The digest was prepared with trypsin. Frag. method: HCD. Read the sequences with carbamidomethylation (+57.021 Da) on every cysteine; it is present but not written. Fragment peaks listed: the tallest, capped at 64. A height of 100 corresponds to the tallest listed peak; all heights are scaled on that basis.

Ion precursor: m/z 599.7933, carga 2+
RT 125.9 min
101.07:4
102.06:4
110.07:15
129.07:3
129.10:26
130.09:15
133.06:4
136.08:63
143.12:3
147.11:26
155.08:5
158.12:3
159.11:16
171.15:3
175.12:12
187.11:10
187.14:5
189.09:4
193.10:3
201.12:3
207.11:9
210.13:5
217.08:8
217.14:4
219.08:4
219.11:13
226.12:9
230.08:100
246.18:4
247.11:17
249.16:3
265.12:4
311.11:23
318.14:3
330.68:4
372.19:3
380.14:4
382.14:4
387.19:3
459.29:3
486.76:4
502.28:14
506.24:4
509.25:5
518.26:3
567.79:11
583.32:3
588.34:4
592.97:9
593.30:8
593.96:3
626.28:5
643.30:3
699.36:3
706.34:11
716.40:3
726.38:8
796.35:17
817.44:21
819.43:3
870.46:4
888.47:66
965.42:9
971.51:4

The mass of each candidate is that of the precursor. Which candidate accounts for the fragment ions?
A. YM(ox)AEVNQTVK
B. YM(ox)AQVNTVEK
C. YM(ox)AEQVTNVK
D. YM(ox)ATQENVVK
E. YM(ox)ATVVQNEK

Selected: D, YM(ox)ATQENVVK. Matched b and y ion counts: 7 for A, 6 for B, 7 for C, 10 for D and 7 for E.

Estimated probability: 0.99
Peak labels: 888.47: y8; 136.08: imm Y; 147.11: y1; 129.10: y1-H2O; 311.11: b2; 817.44: y7; 247.11: b2-CH4SO; 130.09: y1-NH3; 567.79: precursor-CH4SO++; 509.25: y9-H2O++; 382.14: b3; 588.34: y5; 101.07: imm Q; 246.18: y2; 870.46: y8-H2O; 102.06: imm E; 971.51: y9-CH4SO; 459.29: y4; 699.36: y6-NH3; 518.26: y9++; 318.14: b3-CH4SO; 716.40: y6